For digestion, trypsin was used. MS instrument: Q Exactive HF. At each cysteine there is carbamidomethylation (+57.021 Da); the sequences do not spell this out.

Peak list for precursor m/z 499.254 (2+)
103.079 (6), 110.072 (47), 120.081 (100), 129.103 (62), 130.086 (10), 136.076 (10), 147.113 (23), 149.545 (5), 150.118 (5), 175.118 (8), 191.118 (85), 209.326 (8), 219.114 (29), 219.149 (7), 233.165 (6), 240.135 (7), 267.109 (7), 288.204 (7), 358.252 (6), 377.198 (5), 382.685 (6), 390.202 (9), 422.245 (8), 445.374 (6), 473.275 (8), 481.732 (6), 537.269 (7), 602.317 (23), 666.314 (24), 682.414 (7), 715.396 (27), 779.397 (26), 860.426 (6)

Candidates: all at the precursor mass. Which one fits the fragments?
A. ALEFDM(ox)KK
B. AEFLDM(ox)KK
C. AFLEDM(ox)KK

C

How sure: 99%
Fragment assignments:
120.081 → F immonium
129.103 → y1-H2O
130.086 → y1-NH3
147.113 → y1
191.118 → a2
219.114 → b2
390.202 → y6^2
422.245 → y3
473.275 → y4-CH4SO
537.269 → y4
602.317 → y5-CH4SO
666.314 → y5
715.396 → y6-CH4SO
779.397 → y6